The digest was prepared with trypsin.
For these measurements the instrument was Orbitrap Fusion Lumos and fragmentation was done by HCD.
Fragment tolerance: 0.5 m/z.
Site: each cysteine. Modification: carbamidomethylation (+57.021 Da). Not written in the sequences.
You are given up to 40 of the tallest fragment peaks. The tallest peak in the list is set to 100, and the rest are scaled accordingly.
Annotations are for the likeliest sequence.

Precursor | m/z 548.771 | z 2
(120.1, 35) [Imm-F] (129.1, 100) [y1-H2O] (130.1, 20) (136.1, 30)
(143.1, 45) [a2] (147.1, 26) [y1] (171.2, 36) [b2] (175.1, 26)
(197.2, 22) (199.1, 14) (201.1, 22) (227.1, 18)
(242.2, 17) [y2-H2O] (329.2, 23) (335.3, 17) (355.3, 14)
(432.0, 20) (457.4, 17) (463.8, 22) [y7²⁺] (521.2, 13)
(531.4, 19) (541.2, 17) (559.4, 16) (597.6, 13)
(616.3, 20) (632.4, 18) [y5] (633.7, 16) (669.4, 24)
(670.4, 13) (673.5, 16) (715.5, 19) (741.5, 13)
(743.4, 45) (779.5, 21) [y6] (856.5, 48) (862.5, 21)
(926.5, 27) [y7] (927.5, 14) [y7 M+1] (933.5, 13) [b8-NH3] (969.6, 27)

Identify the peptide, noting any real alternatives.
VAFM(ox)QDELK
Chance of being right: 99%